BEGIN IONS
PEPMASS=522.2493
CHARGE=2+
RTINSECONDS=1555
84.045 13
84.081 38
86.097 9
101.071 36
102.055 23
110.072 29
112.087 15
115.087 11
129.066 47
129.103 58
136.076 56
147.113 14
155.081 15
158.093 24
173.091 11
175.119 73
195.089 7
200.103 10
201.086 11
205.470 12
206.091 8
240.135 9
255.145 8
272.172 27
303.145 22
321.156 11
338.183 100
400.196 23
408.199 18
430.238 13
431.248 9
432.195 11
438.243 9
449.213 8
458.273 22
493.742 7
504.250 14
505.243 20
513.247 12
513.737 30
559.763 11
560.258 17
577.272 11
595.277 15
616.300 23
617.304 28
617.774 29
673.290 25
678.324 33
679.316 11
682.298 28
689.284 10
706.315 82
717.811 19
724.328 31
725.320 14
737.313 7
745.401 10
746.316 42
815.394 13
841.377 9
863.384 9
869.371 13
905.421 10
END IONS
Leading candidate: YREQEYR
Confidence in the match: 0.95
Chemical formula: C45H66N14O15; Calculated mass: 1042.4832 Da; Share of listed intensity explained: 46%; Cleavages seen: 5 of 6; Taxon: Homo sapiens; Precursor neutral mass: 1042.484 Da
Ions assigned:
y1 175.12
y2 338.18
y4 595.28
y5 724.33
b3 449.21
b4 577.27
b5 706.32
b6 869.37
y1-NH3 158.09
y2-NH3 321.16
y6-NH3 863.38
b2-NH3 303.15
b3-NH3 432.20
b5-NH3 689.28
a5 678.32
a6 841.38
p-H2O^2 513.25
p-NH3^2 513.74
Imm-E-H2O 84.05
Imm-Q 101.07
Imm-E 102.06
Imm-R-NH3 112.09
Imm-Y 136.08

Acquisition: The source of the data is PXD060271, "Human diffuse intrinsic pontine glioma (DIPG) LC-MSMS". Material from Homo sapiens was analysed. Peptides were generated by digestion with trypsin. These are HCD spectra acquired on Q Exactive HF.